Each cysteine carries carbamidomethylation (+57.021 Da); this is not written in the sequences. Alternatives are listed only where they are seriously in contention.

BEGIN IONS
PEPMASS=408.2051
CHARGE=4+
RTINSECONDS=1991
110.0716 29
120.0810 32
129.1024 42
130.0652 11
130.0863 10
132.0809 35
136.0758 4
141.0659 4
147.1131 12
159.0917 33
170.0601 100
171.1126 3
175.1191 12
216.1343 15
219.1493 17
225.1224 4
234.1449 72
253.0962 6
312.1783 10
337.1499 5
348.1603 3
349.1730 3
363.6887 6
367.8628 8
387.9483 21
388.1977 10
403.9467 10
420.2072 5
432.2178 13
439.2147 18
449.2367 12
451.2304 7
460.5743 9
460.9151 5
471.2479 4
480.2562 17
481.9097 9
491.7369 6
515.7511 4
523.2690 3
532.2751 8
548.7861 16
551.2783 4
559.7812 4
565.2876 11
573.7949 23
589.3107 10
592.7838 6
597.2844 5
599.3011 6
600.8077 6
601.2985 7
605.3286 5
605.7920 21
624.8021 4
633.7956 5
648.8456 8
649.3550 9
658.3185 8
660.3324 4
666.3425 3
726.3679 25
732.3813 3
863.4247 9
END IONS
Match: WM(ox)SLHHRFVADSK
Confidence: confident, 99%
Chemical formula: C73H108N22O19S; Bond coverage: 10 of 12; From protein: Platelet-activating factor acetylhydrolase IB subunit alpha1 (PAFAH1B3, Q15102); Residues: 23-35; Species: Homo sapiens; Observed mass: 1628.791 Da; Residues whose order the peaks leave open: H6-R7, F8-V9
Explained peaks:
- 110.0716: imm(H)
- 120.0810: imm(F)
- 129.1024: y1-H2O
- 130.0863: y1-NH3
- 147.1131: y1
- 159.0917: imm(W)
- 216.1343: y2-H2O
- 234.1449: y2
- 348.1603: internal M(ox)SL
- 349.1730: y3
- 403.9467: prec-NH3++++
- 420.2072: y4
- 471.2479: y8-H2O++
- 480.2562: y8++
- 481.9097: y12+++
- 548.7861: y9++
- 597.2844: b9-NH3++
- 605.3286: y10++
- 648.8456: y11++
- 666.3425: y6

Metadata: Sample source (organism): Homo sapiens. Proteolysis: trypsin. Peptide fragmentation: HCD.